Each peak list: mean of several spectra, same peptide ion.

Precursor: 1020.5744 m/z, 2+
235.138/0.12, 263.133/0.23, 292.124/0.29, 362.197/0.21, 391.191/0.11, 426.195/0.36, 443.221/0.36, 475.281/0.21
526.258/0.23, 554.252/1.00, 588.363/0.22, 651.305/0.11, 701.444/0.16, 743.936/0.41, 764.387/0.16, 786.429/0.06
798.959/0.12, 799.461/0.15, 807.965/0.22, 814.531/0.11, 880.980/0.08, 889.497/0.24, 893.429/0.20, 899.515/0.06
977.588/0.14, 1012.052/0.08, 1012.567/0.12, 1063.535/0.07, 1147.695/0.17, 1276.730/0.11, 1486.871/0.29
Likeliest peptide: YVYQPIEGLYLLLITNK
Conf.: secure
Mods: none
Elemental formula: C99H154N20O26
Calculated monoisotopic mass: 2039.1343 Da
Explained intensity: 93%
Backbone bonds with an ion: 12 of 16
Peaks accounted for:
b4: 554.252
y13^2: 743.936
b3: 426.195
int(YQ): 292.124
y13: 1486.871
y15^2: 889.497
a4: 526.258
b2: 263.133
y5: 588.363
y14^2: 807.965
y4: 475.281
y3: 362.197
b7: 893.429
y10: 1147.695
b6: 764.387
y6: 701.444
y14-17^2: 799.461
y8: 977.588
a2: 235.138
y14-18^2: 798.959
p-17^2 iso1: 1012.567
y11: 1276.730
y7: 814.531
b5: 651.305
int(VYQ): 391.191
p-17^2: 1012.052
y15-17^2: 880.980
b9: 1063.535

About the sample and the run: The sample derives from Zea mays. The experiment used CID for fragmentation.